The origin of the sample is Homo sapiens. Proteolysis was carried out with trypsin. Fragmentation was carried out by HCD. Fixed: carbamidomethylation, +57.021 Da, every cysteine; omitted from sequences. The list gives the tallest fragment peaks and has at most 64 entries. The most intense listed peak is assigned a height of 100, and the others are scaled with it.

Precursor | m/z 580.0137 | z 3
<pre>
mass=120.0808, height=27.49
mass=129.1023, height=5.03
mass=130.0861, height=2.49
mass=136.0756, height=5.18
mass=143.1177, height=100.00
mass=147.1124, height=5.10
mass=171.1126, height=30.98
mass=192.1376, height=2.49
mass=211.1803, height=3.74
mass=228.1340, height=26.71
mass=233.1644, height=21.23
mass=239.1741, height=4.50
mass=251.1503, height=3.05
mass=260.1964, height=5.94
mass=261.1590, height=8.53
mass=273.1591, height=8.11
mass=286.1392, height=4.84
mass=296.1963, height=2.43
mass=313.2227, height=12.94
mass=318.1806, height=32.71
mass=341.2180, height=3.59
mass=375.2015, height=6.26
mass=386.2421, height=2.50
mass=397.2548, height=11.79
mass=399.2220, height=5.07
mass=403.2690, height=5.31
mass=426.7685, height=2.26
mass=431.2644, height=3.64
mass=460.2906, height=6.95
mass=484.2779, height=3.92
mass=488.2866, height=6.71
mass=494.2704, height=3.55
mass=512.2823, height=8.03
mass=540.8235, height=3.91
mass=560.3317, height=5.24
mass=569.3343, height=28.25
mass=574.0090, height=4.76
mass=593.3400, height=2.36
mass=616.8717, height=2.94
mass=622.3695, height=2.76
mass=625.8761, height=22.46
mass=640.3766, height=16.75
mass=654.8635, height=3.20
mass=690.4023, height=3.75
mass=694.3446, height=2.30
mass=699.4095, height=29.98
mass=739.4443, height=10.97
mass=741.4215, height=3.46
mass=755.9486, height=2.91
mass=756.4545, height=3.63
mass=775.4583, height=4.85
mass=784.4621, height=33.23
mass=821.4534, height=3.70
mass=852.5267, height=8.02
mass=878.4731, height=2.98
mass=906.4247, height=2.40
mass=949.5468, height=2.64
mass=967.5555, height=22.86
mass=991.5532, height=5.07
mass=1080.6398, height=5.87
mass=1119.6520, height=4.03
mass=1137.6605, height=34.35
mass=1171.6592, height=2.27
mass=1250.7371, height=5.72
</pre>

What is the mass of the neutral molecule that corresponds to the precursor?
Take the m/z, subtract 1.00728, multiply what remains by 3, and you get 1737.019 Da.

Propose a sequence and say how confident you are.
* GIGLFIGIDLVKDHLK (prob. 0.99)

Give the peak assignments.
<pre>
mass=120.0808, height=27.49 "immonium F"
mass=129.1023, height=5.03 "y1-H2O"
mass=130.0861, height=2.49 "y1-NH3"
mass=136.0756, height=5.18 "unknown"
mass=143.1177, height=100.00 "a2"
mass=147.1124, height=5.10 "y1"
mass=171.1126, height=30.98 "b2"
mass=192.1376, height=2.49 "unknown"
mass=211.1803, height=3.74 "unknown"
mass=228.1340, height=26.71 "b3"
mass=233.1644, height=21.23 "internal LF-CO"
mass=239.1741, height=4.50 "unknown"
mass=251.1503, height=3.05 "internal HL"
mass=260.1964, height=5.94 "y2"
mass=261.1590, height=8.53 "internal LF"
mass=273.1591, height=8.11 "unknown"
mass=286.1392, height=4.84 "internal GID"
mass=296.1963, height=2.43 "unknown"
mass=313.2227, height=12.94 "a4"
mass=318.1806, height=32.71 "internal GLF"
mass=341.2180, height=3.59 "b4"
mass=375.2015, height=6.26 "unknown"
mass=386.2421, height=2.50 "unknown"
mass=397.2548, height=11.79 "y3"
mass=399.2220, height=5.07 "internal IGID"
mass=403.2690, height=5.31 "unknown"
mass=426.7685, height=2.26 "y7++"
mass=431.2644, height=3.64 "internal IGLF"
mass=460.2906, height=6.95 "a5"
mass=484.2779, height=3.92 "y8++"
mass=488.2866, height=6.71 "b5"
mass=494.2704, height=3.55 "y4-H2O"
mass=512.2823, height=8.03 "y4"
mass=540.8235, height=3.91 "y9++"
mass=560.3317, height=5.24 "y10-H2O++"
mass=569.3343, height=28.25 "y10++"
mass=574.0090, height=4.76 "prec-H2O+++"
mass=593.3400, height=2.36 "unknown"
mass=616.8717, height=2.94 "y11-H2O++"
mass=622.3695, height=2.76 "y5-H2O"
mass=625.8761, height=22.46 "y11++"
mass=640.3766, height=16.75 "y5"
mass=654.8635, height=3.20 "unknown"
mass=690.4023, height=3.75 "y12-H2O++"
mass=694.3446, height=2.30 "unknown"
mass=699.4095, height=29.98 "y12++"
mass=739.4443, height=10.97 "y6"
mass=741.4215, height=3.46 "unknown"
mass=755.9486, height=2.91 "y13++"
mass=756.4545, height=3.63 "y13++ M+1"
mass=775.4583, height=4.85 "y14-H2O++"
mass=784.4621, height=33.23 "y14++"
mass=821.4534, height=3.70 "unknown"
mass=852.5267, height=8.02 "y7"
mass=878.4731, height=2.98 "unknown"
mass=906.4247, height=2.40 "unknown"
mass=949.5468, height=2.64 "y8-H2O"
mass=967.5555, height=22.86 "y8"
mass=991.5532, height=5.07 "unknown"
mass=1080.6398, height=5.87 "y9"
mass=1119.6520, height=4.03 "y10-H2O"
mass=1137.6605, height=34.35 "y10"
mass=1171.6592, height=2.27 "unknown"
mass=1250.7371, height=5.72 "y11"
</pre>

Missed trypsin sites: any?
The peptide has 1, after K12.

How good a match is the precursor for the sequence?
The calculated m/z comes out at 580.0136, for an error of +0.2 ppm.